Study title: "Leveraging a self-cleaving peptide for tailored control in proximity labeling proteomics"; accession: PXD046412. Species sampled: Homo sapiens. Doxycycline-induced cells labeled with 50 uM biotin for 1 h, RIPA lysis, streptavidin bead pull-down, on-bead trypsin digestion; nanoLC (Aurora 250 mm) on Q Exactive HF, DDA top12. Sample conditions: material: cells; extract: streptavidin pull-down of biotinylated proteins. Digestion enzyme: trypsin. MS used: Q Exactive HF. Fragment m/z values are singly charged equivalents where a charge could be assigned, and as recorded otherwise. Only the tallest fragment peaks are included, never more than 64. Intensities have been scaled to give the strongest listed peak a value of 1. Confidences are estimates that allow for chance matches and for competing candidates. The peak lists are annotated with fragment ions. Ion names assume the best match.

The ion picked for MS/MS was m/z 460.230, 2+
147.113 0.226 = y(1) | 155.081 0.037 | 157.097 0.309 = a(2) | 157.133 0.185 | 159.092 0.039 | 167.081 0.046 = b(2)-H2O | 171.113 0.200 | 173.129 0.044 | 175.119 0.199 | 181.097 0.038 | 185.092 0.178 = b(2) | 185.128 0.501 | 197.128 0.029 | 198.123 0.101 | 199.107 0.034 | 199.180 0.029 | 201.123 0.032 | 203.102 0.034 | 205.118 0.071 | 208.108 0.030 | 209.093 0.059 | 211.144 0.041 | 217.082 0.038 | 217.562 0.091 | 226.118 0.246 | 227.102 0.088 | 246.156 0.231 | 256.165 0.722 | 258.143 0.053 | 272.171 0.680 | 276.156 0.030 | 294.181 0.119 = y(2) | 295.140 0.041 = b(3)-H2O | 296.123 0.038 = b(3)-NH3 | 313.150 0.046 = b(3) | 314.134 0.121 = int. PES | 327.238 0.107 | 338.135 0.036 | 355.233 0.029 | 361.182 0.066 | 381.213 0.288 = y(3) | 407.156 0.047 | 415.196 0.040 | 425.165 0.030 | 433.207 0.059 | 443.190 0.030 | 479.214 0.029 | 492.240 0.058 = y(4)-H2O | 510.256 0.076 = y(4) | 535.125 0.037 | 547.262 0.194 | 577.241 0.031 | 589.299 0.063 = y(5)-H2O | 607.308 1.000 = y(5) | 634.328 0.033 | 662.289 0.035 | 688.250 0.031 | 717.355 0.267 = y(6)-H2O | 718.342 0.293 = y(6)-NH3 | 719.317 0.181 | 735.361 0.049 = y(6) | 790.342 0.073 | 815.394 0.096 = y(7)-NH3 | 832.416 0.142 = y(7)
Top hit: SPQPESFK
Certainty: 0.99
Modified residues: none; Matched intensity: 41%; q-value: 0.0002; From protein: Proliferation marker protein Ki-67 (MKI67, P46013); Location: 2466-2473